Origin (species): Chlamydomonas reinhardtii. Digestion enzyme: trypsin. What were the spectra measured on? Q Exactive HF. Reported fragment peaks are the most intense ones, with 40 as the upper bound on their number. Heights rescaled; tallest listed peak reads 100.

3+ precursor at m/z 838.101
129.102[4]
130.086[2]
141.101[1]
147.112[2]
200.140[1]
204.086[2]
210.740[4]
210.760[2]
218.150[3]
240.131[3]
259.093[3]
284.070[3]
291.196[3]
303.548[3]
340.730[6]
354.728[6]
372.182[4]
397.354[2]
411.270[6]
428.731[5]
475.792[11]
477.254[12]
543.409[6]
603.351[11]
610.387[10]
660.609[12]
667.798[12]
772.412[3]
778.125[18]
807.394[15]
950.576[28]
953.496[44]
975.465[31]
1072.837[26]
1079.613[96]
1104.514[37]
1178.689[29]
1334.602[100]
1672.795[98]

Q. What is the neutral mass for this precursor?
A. 2511.281 Da; that is (m/z − 1.00728) times 3.

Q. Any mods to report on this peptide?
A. No, none to report.

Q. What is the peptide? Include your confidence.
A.
1. RKPQVVIEEVTEEDEQKEQAK | 0.99

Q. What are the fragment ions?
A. {"129.102": "y1-H2O", "130.086": "y1-NH3", "147.112": "y1", "200.140": "y2-H2O", "218.150": "y2", "259.093": "int EE", "354.728": "b6 2+", "411.270": "b7 2+", "475.792": "b8 2+", "603.351": "y5", "667.798": "y11 2+", "950.576": "b8", "975.465": "y8", "1079.613": "b9", "1104.514": "y9", "1178.689": "b10", "1334.602": "y11"}

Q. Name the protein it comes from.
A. FK506-binding protein (CHLRE_14g616100v5, A0A2K3CXM5), residues 185 to 205.

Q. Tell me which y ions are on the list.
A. y1, y2, y5, y8, y9 and y11.

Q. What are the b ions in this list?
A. b6, b7, b8, b9 and b10.

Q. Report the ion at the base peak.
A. Ion: y11. m/z: 1334.602. Corresponds to the last 11 residues (TEEDEQKEQAK), charge 1+.